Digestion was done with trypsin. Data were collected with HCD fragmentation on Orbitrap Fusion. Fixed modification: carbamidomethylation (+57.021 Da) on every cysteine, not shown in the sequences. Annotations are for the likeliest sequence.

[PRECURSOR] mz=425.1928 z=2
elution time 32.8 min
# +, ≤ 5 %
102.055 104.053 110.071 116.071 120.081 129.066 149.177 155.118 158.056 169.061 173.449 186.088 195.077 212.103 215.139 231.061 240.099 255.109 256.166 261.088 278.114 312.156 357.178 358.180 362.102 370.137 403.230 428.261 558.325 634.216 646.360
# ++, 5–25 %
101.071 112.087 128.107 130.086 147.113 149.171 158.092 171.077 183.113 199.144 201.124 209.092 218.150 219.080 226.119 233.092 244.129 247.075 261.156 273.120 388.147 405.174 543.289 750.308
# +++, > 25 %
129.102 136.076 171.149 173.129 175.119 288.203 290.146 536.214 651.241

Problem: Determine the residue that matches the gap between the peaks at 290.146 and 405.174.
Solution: The match is asparagine (N) with deamidation: gap 115.028, residue mass 115.027.

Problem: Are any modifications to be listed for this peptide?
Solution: Yes. The peptide carries the following: deamidation on N5.

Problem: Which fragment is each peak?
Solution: {"175.119": "y1 +R", "290.146": "y2 +D", "405.174": "y3 +N[Deamidated]", "536.214": "y4 +M", "651.241": "y5 +D", "750.308": "y6 +V", "199.144": "b2 +VV", "158.092": "y1-NH3", "273.120": "y2-NH3", "388.147": "y3-NH3", "634.216": "y5-NH3", "171.149": "a2", "219.080": "DM-CO internal", "231.061": "N[Deamidated]D internal", "247.075": "DM internal", "362.102": "DMN[Deamidated] internal", "104.053": "Imm-M", "112.087": "Imm-R-NH3"}

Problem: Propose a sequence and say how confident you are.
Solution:
* VVDMN[Deamidated]DR | confident

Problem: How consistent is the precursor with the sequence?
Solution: Theoretical m/z 425.1922; mass error +1.4 ppm.

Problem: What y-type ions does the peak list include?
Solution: y1, y2, y3, y4, y5 and y6.